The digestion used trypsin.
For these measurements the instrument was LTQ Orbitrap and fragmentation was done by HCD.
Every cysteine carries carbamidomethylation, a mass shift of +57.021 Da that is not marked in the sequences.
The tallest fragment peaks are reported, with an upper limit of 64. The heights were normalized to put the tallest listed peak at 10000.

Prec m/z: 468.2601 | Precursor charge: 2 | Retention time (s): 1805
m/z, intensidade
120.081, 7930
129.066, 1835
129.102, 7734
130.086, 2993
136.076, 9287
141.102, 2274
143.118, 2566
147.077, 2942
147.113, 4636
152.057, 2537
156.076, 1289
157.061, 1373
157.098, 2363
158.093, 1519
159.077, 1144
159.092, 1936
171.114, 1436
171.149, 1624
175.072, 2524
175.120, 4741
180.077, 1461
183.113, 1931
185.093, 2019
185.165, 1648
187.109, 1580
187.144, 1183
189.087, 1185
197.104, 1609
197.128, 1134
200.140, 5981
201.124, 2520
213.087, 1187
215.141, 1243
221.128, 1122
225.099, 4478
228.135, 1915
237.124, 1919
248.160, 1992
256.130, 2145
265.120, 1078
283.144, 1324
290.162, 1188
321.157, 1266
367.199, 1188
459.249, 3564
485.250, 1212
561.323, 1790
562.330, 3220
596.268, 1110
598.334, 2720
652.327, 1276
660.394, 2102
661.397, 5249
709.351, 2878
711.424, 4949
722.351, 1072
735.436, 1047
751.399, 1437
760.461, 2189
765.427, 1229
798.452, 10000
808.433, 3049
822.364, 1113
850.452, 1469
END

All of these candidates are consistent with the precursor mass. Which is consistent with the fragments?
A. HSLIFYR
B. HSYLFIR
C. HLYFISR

The answer is HSLIFYR, option A.

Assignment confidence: 0.95
Fragment annotation: immonium F (120.08) | immonium Y (136.08) | y1-NH3 (158.09) | y1 (175.12) | a2 (197.10) | b2 (225.10) | y2-NH3 (321.16) | precursor-H2O^2 (459.25) | y3 (485.25) | b5 (598.33) | y5 (711.42) | y6 (798.45)